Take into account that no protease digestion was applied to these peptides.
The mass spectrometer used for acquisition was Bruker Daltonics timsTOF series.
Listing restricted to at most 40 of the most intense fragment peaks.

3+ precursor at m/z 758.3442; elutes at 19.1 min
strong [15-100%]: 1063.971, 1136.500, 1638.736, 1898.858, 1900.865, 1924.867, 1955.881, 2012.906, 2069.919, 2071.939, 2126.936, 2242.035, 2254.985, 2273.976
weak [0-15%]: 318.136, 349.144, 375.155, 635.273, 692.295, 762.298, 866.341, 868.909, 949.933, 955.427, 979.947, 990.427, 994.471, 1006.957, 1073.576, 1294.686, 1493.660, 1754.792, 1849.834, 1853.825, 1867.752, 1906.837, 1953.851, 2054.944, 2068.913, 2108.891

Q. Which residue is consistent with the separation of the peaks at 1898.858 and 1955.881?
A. The gap comes to 57.023. The residue that fits is glycine (G), residue mass 57.021.

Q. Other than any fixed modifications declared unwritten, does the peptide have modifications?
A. No modification to report.

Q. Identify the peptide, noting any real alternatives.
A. SNFGPMKGGNFGGRSSGPYGGGGQ (0.99)

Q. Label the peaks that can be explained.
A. 2069.919 (b22), 1898.858 (b19), 1955.881 (b20), 1063.971 (b23++), 2012.906 (b21), 1924.867 (y21), 2126.936 (b23), 2071.939 (y22), 1136.500 (y13), 1638.736 (b17), 2054.944 (y22-NH3), 692.295 (y8), 1493.660 (y17-H2O), 375.155 (y5), 2108.891 (b23-H2O), 866.341 (y10), 1006.957 (b21++), 1906.837 (y21-H2O), 1849.834 (y20-H2O), 635.273 (y7), 990.427 (b10), 318.136 (y4), 762.298 (y9-NH3), 949.933 (b19++), 349.144 (b3)